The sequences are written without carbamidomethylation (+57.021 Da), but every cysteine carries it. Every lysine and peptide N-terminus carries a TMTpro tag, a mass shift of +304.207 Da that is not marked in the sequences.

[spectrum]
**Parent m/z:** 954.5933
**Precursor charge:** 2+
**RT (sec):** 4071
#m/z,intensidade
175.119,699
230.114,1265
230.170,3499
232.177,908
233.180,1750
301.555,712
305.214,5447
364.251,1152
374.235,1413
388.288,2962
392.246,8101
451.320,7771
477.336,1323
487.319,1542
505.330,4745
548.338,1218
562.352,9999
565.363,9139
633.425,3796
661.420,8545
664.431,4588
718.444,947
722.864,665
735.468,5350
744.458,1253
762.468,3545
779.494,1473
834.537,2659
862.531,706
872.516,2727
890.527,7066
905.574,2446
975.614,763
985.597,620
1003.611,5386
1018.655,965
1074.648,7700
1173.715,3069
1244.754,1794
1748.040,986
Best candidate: SLGVTQLAVAVNK
Est. probability: 0.99
Modifications: only the fixed ones
Chemical formula: C73[13C]14H152N18[15N]4O24
Mass error: +1.0 ppm
Intensity explained: 88%
Cleavages seen: 12 of 12
Observed mass: 1907.172 Da
Fragment annotation: {"451.320": "y(1)", "565.363": "y(2)", "664.431": "y(3)", "735.468": "y(4)", "834.537": "y(5)", "905.574": "y(6)", "1018.655": "y(7)", "392.246": "b(1)", "505.330": "b(2)", "562.352": "b(3)", "661.420": "b(4)", "762.468": "b(5)", "890.527": "b(6)", "1003.611": "b(7)", "1074.648": "b(8)", "1173.715": "b(9)", "1244.754": "b(10)", "548.338": "y(2)-NH3", "718.444": "y(4)-NH3", "487.319": "b(2)-H2O", "744.458": "b(5)-H2O", "872.516": "b(6)-H2O", "985.597": "b(7)-H2O", "364.251": "a(1)", "477.336": "a(2)", "633.425": "a(4)", "862.531": "a(6)", "975.614": "a(7)", "230.114": "int TQ", "305.214": "tag ion"}

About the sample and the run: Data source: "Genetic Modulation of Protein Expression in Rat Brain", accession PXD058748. Species sampled: Rattus norvegicus. Conditions of this sample: material: whole brain. Digestion was done with trypsin. Data were collected with HCD fragmentation on Orbitrap Fusion.